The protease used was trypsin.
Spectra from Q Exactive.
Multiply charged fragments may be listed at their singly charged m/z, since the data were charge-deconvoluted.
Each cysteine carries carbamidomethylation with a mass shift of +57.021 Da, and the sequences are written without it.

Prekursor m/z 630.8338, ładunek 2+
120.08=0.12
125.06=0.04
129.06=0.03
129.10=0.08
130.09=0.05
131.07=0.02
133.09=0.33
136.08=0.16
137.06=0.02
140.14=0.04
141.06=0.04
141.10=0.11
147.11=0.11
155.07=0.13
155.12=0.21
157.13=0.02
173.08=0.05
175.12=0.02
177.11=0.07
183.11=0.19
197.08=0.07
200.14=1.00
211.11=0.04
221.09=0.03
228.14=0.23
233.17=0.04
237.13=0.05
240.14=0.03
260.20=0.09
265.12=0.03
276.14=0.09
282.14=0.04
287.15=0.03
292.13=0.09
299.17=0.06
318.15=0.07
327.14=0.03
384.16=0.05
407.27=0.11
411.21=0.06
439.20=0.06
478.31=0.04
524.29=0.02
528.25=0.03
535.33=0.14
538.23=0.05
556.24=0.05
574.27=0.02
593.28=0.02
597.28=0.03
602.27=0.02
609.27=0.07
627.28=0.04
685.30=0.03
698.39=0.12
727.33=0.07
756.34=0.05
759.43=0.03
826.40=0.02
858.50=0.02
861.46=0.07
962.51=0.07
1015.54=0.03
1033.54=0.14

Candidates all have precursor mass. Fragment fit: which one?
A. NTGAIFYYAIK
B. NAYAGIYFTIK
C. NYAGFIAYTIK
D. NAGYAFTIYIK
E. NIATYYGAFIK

Final answer: E, NIATYYGAFIK.

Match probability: 99%
Explained peaks: y1 (147.11), y2 (260.20), y3 (407.27), y4 (478.31), y5 (535.33), y6 (698.39), y7 (861.46), y8 (962.51), y9 (1033.54), b2 (228.14), b3 (299.17), y1-H2O (129.10), y1-NH3 (130.09), y9-H2O (1015.54), b2-NH3 (211.11), b3-NH3 (282.14), a2 (200.14), int(YG) (221.09), int(TY-CO) (237.13), int(TY) (265.12), int(GAF) (276.14), int(YGA) (292.13), int(YY) (327.14), int(YYG) (384.16), int(YGAF) (439.20), F immonium (120.08), Y immonium (136.08)